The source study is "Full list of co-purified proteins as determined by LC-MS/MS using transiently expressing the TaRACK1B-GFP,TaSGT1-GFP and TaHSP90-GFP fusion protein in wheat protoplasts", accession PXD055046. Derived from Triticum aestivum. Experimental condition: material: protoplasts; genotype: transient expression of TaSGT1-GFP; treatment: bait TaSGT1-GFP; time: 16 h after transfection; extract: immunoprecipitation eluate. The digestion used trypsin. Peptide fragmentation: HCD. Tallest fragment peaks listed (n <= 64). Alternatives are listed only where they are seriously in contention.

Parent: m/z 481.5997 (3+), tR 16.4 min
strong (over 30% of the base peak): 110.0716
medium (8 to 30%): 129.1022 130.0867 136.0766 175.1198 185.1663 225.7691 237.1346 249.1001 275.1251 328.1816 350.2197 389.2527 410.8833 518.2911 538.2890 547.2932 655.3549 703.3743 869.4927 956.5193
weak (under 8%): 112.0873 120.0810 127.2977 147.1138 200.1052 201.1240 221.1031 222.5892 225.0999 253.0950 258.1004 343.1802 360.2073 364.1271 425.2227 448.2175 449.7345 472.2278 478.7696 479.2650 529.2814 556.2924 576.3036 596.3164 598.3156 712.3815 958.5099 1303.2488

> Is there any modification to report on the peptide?
No reportable modification.

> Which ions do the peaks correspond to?
ion	m/z
y1 +R	175.12
y3 +TI	389.25
y4 +E	518.29
y5 +H	655.35
y5++	328.18
y7 +TL	869.49
y8 +S	956.52
y9++ +H	547.29
y10+++ +H	410.88
b3 +LVH	350.22
y9-H2O++	538.29
a2	185.17
internal HS	225.10
internal VH	237.13
internal HH	275.13
Imm-H	110.07
Imm-R-NH3	112.09

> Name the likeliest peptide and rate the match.
LVHHSTLHETIR, 99%